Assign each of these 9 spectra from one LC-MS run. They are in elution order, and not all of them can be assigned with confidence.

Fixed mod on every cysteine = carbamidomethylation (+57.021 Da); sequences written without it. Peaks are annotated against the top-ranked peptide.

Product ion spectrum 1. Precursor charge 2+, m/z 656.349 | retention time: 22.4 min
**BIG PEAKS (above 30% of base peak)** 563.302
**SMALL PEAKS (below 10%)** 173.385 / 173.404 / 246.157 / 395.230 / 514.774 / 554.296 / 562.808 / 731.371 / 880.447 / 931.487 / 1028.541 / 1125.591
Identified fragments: y2 +AR 246.157 | y7 731.371 | y9 +TV 931.487 | y10 +P 1028.541 | y10^2 514.774 | y11 +P 1125.591 | y11^2 563.302 | y11-18^2 554.296 | internal VPPT 395.230
Ranking:
- SVPPTVPASTQ[Deamidated]AR | 0.85
PTMs: deamidation on Q11; Monoisotopic mass: 1310.6830 Da; Matched intensity: 94%

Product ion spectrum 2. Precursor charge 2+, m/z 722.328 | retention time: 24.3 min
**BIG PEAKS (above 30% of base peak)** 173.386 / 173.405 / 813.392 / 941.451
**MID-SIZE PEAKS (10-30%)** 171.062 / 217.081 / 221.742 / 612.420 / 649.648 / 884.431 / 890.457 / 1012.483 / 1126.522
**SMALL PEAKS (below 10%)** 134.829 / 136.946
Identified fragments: y6 813.392 | y7 +A 884.431 | y8 +G 941.451 | y9 +A 1012.483 | y10 +N 1126.522 | b2 +SE 217.081
Ranking:
- SETNAGASYAW[Dioxidation]VR | 0.80

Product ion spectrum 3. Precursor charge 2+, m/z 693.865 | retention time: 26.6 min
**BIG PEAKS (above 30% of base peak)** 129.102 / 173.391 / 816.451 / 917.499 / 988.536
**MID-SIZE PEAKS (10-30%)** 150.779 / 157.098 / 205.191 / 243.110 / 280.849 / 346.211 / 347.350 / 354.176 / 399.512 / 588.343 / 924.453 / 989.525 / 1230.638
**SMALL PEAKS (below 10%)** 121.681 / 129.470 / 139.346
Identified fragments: y3 +QAK 346.211 | y5 +EL 588.343 | y7 +DI 816.451 | y8 +T 917.499 | y9 +A 988.536 | y12 +GGQ 1230.638 | b2 +GV 157.098 | a2 129.102 | internal GGQ 243.110
Ranking:
- GVGGQATDIELQAK | 0.90
PTMs: none; Monoisotopic mass: 1385.7151 Da; Matched intensity: 58%

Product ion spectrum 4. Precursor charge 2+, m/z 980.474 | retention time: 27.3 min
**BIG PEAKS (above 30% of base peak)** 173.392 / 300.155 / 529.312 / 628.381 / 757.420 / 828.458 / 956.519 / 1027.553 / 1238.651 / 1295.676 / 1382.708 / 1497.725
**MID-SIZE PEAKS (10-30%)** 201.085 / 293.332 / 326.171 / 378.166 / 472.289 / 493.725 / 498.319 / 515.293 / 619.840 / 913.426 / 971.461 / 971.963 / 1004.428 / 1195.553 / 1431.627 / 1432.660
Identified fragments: y4 472.289 | y5 +G 529.312 | y6 +V 628.381 | y7 +E 757.420 | y8 +A 828.458 | y9 +Q 956.519 | y10 +A 1027.553 | y12 +PN 1238.651 | y13 +G 1295.676 | y14 +S 1382.708 | y15 +D 1497.725 | b2 +AE 201.085 | b3 +V 300.155 | b10 1004.428 | b14 1431.627 | p-18^2 971.461 | p-17^2 971.963 | internal VYD 378.166
Ranking:
- AEVYDSGPNAQAEVGPVTR | 0.99
PTMs: none; Monoisotopic mass: 1958.9334 Da; Matched intensity: 79%

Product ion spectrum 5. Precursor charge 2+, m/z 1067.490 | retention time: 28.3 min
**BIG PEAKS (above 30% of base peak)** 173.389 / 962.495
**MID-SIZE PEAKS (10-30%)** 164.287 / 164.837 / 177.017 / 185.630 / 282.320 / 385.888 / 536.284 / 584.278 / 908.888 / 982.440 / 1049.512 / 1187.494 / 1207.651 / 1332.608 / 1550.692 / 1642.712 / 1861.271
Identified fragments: y4 536.284 | y8 962.495 | y9 +S 1049.512 | y13 1550.692 | y15^2 +HE 908.888 | y16^2 +F 982.440 | b5 584.278
Ranking:
- AVFHEQ[Deamidated]EDQSPSLEPTYR | 0.50
- AVFHEQEDQ[Deamidated]SPSLEPTYR | 0.40
The peaks do not settle the modification site.

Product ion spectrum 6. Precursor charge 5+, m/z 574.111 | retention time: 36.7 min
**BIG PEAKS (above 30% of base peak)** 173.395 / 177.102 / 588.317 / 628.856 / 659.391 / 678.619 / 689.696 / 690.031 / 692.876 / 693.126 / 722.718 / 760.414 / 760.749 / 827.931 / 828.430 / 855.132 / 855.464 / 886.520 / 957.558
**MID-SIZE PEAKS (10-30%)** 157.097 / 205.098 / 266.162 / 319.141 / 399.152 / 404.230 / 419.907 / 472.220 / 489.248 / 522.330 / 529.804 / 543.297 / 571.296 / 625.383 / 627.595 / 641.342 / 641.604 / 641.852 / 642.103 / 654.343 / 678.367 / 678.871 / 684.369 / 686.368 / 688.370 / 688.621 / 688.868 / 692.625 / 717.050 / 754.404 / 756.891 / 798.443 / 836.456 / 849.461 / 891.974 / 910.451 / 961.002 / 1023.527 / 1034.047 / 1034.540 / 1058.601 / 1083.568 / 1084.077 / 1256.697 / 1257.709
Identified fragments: y4 522.330 | y5 +H 659.391 | y7 +NI 886.520 | y8 +A 957.558 | y9 +T 1058.601 | y9^2 529.804 | y11 +PT 1256.697 | y11^2 628.856 | y12^2 +D 686.368 | y15^2 +PAN[Deamidated] 827.931 | y16^2 +K 891.974 | y18^2 +FH 1034.047 | y18^3 689.696 | y19^2 +V 1083.568 | y19^3 722.718 | y20^3 +I 760.414 | y23^3 +GNI 855.132 | b2 +VG 157.097 | b6 588.317 | b6-17 571.296 | b7-17 684.369 | internal FGN 319.141 | internal PAN[Deamidated]D 399.152 | y18^3 13C 690.031 | y20^3 13C 760.749 | y15^2 13C 828.430 | y23^3 13C 855.464 | y18^2 13C 1034.540 | y19^2 13C 1084.077 | y11 13C 1257.709
Ranking:
- VGFGNIIVFHKPAN[Deamidated]DPTTANIHYLVK | 0.95
PTMs: deamidation on N14; Monoisotopic mass: 2865.5177 Da; Matched intensity: 58%

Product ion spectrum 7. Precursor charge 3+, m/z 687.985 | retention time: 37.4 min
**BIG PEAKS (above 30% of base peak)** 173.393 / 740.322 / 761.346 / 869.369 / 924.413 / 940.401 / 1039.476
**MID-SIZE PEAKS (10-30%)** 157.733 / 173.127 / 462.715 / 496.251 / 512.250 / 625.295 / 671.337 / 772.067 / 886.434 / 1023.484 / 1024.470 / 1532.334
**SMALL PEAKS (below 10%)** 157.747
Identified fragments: y4 496.251 | y5 +E 625.295 | y6 +D 740.322 | y7 +E 869.369 | y8 +A 940.401 | y9 +V 1039.476 | b7 761.346 | b8 +Y 924.413 | b9 +V 1023.484
Ranking:
- FQ[Deamidated]GQEVAYVVAEDEYSAR | 0.50
- FQGQ[Deamidated]EVAYVVAEDEYSAR | 0.35
The peaks do not settle the modification site.

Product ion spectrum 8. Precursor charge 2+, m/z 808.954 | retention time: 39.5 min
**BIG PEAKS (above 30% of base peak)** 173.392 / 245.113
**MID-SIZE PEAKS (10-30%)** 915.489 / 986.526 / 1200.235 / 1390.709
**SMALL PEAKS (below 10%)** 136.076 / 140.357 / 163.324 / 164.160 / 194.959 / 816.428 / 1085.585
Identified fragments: y8 816.428 | y9 +V 915.489 | y10 +A 986.526 | y11 +V 1085.585 | y14 +ASF 1390.709
Ranking:
- ILASFVAVAETSGVPR | 0.90
PTMs: none; Monoisotopic mass: 1615.8934 Da; Matched intensity: 22%

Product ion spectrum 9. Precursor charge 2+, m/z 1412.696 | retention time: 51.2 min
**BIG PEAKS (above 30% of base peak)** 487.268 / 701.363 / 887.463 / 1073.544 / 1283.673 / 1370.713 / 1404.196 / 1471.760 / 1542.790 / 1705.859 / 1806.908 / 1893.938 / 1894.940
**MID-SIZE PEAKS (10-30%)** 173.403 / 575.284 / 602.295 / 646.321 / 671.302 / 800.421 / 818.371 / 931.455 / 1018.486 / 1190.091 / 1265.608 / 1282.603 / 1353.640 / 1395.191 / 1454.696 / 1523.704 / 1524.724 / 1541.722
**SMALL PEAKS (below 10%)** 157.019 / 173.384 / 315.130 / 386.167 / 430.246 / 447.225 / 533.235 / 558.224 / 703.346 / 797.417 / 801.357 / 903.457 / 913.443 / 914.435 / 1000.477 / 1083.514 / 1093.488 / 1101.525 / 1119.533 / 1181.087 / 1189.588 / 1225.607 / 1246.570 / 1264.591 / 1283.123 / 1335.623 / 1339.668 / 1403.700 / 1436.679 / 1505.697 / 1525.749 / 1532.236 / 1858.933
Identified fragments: y3 +PWK 430.246 | y4 +G 487.268 | y5 +D 602.295 | y6 +V 701.363 | y8 +SV 887.463 | y9 +W 1073.544 | y11 +PI 1283.673 | y12 +S 1370.713 | y13 +T 1471.760 | y14 +A 1542.790 | y15 +Y 1705.859 | y16 +T 1806.908 | y17 +S 1893.938 | y22^2 1189.588 | b4 447.225 | b5 +Q 575.284 | b6 +A 646.321 | b7 +G 703.346 | b8 +D 818.371 | b9 +L 931.455 | b10 +S 1018.486 | b11 +T 1119.533 | b12 +Y 1282.603 | b13 +A 1353.640 | b14 +T 1454.696 | b15 +S 1541.722 | y22-17^2 1181.087 | b9-18 913.443 | b9-17 914.435 | b10-18 1000.477 | b11-18 1101.525 | b12-18 1264.591 | b13-18 1335.623 | b14-18 1436.679 | b15-18 1523.704 | a9 903.457 | p-18^2 1403.700 | p-17^2 1404.196 | internal N[Deamidated]AQ 315.130 | internal N[Deamidated]AQA 386.167 | y22^2 13C 1190.091 | y17 13C 1894.940
Ranking:
- FLN[Deamidated]AQAGDLSTYATSPIWSVVDGPWK | 0.90
PTMs: deamidation on N3; Monoisotopic mass: 2823.3756 Da; Matched intensity: 85%

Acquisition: Origin (species): Ferrimicrobium acidiphilum DSM 19497. Experimental condition: run type: fraction series; strain: DSM 19497; material: cells; fraction: basic reverse phase fraction 04. The digest was prepared with trypsin. These are HCD spectra acquired on Orbitrap Fusion.